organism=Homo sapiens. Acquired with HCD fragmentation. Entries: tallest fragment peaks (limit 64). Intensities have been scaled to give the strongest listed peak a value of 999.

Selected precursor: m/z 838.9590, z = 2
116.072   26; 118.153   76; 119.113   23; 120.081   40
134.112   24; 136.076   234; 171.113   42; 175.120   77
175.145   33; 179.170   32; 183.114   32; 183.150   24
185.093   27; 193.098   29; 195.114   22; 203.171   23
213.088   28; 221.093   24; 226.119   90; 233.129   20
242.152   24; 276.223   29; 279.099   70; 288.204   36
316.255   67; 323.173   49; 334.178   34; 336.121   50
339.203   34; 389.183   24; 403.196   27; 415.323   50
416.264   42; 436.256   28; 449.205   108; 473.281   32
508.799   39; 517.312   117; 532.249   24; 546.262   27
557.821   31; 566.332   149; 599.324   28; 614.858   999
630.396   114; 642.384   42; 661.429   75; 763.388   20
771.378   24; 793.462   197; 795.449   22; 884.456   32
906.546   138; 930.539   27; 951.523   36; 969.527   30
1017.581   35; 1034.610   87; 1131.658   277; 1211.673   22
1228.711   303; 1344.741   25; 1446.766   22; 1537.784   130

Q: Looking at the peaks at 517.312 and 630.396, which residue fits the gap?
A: The peaks are 113.084 apart, matching leucine or isoleucine (L/I) with residue mass 113.084.

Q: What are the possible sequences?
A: LGYDPPQLYLTQLR (99%)

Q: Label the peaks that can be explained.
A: 136.076 = imm Y | 171.113 = b2 | 175.120 = y1 | 185.093 = int. DP-CO | 193.098 = int. GY-CO | 195.114 = int. PP | 213.088 = int. DP | 221.093 = int. GY | 226.119 = int. PQ | 242.152 = int. QL | 279.099 = int. YD | 288.204 = y2 | 323.173 = int. PPQ | 334.178 = b3 | 336.121 = int. GYD | 339.203 = int. PQL | 416.264 = y3 | 436.256 = int. PPQL | 449.205 = b4 | 508.799 = y8-H2O^2+ | 517.312 = y4 | 546.262 = b5 | 557.821 = y9-NH3^2+ | 566.332 = y9^2+ | 599.324 = int. PPQLY | 614.858 = y10^2+ | 630.396 = y5 | 771.378 = b7 | 793.462 = y6 | 884.456 = b8 | 906.546 = y7 | 1017.581 = y8-NH3 | 1034.610 = y8 | 1131.658 = y9 | 1211.673 = y10-NH3 | 1228.711 = y10